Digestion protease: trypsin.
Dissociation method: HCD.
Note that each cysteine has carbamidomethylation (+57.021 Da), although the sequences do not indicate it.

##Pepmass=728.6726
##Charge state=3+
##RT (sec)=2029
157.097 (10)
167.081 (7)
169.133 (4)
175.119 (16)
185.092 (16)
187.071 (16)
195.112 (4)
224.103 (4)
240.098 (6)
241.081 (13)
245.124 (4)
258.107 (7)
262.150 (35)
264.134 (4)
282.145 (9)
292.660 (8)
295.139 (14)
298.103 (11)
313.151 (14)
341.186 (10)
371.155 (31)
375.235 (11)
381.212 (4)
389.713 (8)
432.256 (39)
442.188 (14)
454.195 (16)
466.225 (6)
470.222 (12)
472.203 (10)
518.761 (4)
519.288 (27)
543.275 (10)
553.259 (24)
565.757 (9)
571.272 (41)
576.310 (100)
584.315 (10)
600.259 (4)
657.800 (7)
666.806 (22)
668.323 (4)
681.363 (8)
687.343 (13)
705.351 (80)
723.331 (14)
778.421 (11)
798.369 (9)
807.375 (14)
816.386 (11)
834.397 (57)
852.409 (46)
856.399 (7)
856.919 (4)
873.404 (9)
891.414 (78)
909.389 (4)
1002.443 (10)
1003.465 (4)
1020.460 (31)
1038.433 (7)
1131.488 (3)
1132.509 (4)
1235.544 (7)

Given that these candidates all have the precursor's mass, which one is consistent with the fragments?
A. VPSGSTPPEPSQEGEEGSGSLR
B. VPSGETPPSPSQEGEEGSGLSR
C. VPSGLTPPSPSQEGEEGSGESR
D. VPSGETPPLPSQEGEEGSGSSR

The peptide is VPSGETPPSPSQEGEEGSGLSR (B).

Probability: 99%
Matched peaks:
y1	175.119
y2	262.150
y3	375.235
y4	432.256
y5	519.288
y6	576.310
y7	705.351
y8	834.397
y9	891.414
y10	1020.460
y12	1235.544
y13++	666.806
y16++	807.375
b4	341.186
b5	470.222
b6	571.272
b7	668.323
b9	852.409
y2-NH3	245.124
y7-H2O	687.343
y8-H2O	816.386
y9-H2O	873.404
y10-H2O	1002.443
y11-NH3	1131.488
y11-H2O++	565.757
y13-H2O++	657.800
y16-H2O++	798.369
b6-H2O	553.259
a2	169.133
a6	543.275
int(PS-CO)	157.097
int(PS-H2O)	167.081
int(PS)	185.092
int(GE)	187.071
int(PP)	195.112
int(QE-H2O)	240.098
int(QE)	258.107
int(PPS-H2O)	264.134
int(PPS)	282.145
int(PSQ-H2O)	295.139
int(PSQ)	313.151
int(PSGE)	371.155
int(PSGET)	472.203